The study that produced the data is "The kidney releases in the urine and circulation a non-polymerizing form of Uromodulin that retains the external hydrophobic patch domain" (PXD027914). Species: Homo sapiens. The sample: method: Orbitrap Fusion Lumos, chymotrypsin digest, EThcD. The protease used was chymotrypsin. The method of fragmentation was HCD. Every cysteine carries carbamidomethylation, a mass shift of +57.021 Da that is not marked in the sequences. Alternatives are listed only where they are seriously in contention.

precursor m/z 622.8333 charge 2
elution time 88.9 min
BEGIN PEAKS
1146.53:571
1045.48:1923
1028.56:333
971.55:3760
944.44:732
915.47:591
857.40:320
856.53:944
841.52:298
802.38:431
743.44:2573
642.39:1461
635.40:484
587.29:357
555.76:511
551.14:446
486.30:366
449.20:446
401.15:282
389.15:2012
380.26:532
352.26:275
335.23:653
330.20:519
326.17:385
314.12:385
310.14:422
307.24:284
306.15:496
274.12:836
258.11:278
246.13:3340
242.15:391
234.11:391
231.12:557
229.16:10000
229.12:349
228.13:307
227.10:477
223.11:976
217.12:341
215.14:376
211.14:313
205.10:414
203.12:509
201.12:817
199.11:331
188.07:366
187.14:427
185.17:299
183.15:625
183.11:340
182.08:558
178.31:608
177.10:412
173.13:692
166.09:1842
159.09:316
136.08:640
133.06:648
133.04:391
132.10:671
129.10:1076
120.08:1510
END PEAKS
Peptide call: MVVQESQLTPL 95%
Precursor mass error: +3.1 ppm
Explained intensity: 25%
Bond coverage: 6 of 10
Species: Homo sapiens
Neutral mass: 1243.652 Da
Cleavage: one end was not made by the enzyme
Order not shown by the fragments: M1-V2, V3-E5, S6-Q7
What each peak is:
mz,ion
132.10,y1
229.16,y2
330.20,y3
231.12,b2
587.29,b5
802.38,b7
915.47,b8
211.14,y2-H2O
203.12,a2
Probable second peptide in the scan: CIDITGVRLPT/2 at m/z 622.84, with y2 217.12, b2 274.12, b3 389.15, y4 486.30, y6 642.39, y7 743.44, y8 856.53, y9 971.55, b9 1028.56